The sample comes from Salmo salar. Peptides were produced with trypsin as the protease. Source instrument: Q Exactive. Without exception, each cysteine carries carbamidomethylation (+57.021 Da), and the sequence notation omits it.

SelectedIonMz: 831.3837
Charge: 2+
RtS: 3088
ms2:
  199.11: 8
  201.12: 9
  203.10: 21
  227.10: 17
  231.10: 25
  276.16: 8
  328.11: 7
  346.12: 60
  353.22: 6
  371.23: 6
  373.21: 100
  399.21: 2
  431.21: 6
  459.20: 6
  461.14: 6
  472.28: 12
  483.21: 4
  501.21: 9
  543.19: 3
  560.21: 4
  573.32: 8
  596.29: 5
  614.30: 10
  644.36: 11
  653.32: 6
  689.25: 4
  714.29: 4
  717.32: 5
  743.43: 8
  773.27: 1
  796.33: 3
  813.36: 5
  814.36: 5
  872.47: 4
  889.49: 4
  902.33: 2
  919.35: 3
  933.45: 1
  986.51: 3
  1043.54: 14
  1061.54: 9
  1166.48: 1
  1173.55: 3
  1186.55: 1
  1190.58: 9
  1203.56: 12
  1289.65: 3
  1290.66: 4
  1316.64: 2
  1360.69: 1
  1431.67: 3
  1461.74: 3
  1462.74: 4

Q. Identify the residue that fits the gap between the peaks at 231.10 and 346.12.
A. The match is aspartate (D): gap 115.02, residue mass 115.03.

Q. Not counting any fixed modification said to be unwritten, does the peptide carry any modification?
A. None.

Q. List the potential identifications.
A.
- TEDLCGNEVATVPEK: highly likely, 90%

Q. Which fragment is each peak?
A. 276.16: y2+, 373.21: y3+, 472.28: y4+, 573.32: y5+, 644.36: y6+, 743.43: y7+, 872.47: y8+, 986.51: y9+, 1043.54: y10+, 1203.56: y11+, 1316.64: y12+, 1431.67: y13+, 231.10: b2+, 346.12: b3+, 459.20: b4+, 919.35: b8+, 1186.55: y11-NH3+, 328.11: b3-H2O+, 773.27: b7-NH3+, 902.33: b8-NH3+, 203.10: a2+, 431.21: a4+, 199.11: int PE-CO, 201.12: int TV, 227.10: int PE, 371.23: int VATV, 461.14: int CGNE

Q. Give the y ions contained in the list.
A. y2, y3, y4, y5, y6, y7, y8, y9, y10, y11, y12 and y13.

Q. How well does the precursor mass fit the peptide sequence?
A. The error is -5.2 ppm, given a calculated m/z of 831.3880.

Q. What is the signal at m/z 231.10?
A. At m/z 231.10 the ion is b2+, which denotes the first 2 residues (TE), charge 1+.